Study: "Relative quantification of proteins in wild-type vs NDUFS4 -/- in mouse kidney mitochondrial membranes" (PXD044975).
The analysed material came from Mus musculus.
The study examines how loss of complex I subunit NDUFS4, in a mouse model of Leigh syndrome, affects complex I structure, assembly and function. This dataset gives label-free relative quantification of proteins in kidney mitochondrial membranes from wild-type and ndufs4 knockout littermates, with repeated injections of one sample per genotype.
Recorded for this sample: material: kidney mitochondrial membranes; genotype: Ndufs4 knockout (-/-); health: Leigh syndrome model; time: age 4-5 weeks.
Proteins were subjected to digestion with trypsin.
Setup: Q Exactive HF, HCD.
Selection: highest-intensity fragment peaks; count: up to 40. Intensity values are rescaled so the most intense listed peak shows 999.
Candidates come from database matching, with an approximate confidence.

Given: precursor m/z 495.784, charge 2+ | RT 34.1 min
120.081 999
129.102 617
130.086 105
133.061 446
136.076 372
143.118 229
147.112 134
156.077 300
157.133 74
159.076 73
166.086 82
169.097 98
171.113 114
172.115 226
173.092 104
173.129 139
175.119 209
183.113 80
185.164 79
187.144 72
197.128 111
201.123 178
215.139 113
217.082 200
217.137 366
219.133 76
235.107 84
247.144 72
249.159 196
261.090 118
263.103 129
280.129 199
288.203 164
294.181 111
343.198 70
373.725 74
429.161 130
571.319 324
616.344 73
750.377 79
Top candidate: IKAEGIVFN
How sure: tentative
Measured neutral mass: 989.553 Da
Labelled peaks: 120.081 (imm(F)) | 133.061 (y1) | 263.103 (y2-NH3) | 280.129 (y2)